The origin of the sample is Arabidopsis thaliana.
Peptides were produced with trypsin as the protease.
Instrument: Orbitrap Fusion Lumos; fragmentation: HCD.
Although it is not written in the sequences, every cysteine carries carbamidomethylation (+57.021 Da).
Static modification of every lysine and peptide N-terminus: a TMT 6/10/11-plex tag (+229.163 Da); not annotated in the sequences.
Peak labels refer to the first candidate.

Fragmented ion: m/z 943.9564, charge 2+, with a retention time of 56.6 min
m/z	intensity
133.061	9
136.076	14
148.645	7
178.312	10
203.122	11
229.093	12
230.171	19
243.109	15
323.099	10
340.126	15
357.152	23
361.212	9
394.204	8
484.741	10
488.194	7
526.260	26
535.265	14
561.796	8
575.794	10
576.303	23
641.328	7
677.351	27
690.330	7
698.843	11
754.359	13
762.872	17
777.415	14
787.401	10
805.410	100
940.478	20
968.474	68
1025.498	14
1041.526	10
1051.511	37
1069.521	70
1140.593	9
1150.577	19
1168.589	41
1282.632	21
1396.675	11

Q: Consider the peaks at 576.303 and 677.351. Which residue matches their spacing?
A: Gap: 101.048 | Match: threonine (T) | Residue mass: 101.048

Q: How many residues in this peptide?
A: The peptide is 15 residues long.

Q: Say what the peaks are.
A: 133.061 y1 | 136.076 immonium Y | 229.093 int(NN) | 230.171 intact tag | 243.109 int(NQ) | 357.152 int(NNQ) | 361.212 b1 | 488.194 int(NNQM) | 576.303 b4 | 677.351 b5 | 777.415 a6 | 787.401 b6-H2O | 805.410 b6 | 940.478 a7 | 968.474 b7 | 1041.526 a8 | 1051.511 b8-H2O | 1069.521 b8 | 1140.593 a9 | 1150.577 b9-H2O | 1168.589 b9 | 1282.632 b10 | 1396.675 b11

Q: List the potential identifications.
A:
1. MGGTTQYTVNNQMVN 0.99

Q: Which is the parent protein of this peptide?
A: Ribulose bisphosphate carboxylase/oxygenase activase, chloroplastic (RCA, P10896), residues 237 to 251 (shared; other genes: 1).

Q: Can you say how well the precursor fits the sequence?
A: We calculate m/z 943.9505, so the error is +6.2 ppm.

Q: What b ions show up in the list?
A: b1, b4, b5, b6, b7, b8, b9, b10 and b11.

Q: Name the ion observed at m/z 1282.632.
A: The peak at m/z 1282.632 is b10: the first 10 residues (MGGTTQYTVN), charge 1+.